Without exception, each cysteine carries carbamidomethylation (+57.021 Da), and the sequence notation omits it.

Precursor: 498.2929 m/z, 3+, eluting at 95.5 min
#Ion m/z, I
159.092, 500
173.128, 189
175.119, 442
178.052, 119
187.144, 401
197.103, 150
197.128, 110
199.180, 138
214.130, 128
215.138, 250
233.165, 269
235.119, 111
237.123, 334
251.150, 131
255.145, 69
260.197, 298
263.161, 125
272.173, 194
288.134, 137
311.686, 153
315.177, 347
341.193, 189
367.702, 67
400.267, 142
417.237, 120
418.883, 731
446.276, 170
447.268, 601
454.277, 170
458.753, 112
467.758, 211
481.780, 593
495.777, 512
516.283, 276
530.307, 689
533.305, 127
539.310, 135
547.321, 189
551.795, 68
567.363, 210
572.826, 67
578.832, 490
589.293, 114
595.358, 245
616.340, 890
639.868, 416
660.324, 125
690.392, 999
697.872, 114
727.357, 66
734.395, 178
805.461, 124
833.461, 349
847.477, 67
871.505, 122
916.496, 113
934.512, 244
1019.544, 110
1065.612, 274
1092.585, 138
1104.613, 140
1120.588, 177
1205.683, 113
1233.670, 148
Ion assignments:
m/z 159.092: immonium W
m/z 187.144: a2
m/z 197.128: b2-H2O
m/z 215.138: b2
m/z 260.197: y2
m/z 263.161: b5++
m/z 311.686: b6++
m/z 315.177: TGR internal
m/z 446.276: y3
m/z 533.305: y9++
m/z 547.321: y4
m/z 639.868: y11++
m/z 690.392: y12++
m/z 847.477: b8
m/z 871.505: y7
m/z 1065.612: y9
m/z 1205.683: a11
m/z 1233.670: b11
Ranking:
  ITGRPPPQVTWLK (confidence 99%)
Chemical formula: C70H113N19O17 | Monoisotopic mass: 1491.8562 Da | Mass error: +0.5 ppm | Explained intensity: 31% | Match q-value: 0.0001 | Protein: Myosin light chain kinase, smooth muscle (Mylk, Q6PDN3) | Location: 179-191 | Organism: Mus musculus | Precursor neutral mass: 1491.857 Da | Stretches of unproven order: G3-R4, P7-Q8, L12-K13

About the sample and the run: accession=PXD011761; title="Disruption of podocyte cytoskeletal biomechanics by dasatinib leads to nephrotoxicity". Origin (species): Mus musculus. Conditions of this sample: strain: conditionally immortalized mouse podocyte line; material: differentiated podocytes (cultured cells); treatment: dasatinib; dose: 2 µM; time: 1 h treatment; extract: phosphotyrosine immunoprecipitation, in-gel trypsin digest. Peptides were generated by digestion with trypsin. Measurements were performed with Q Exactive as the instrument.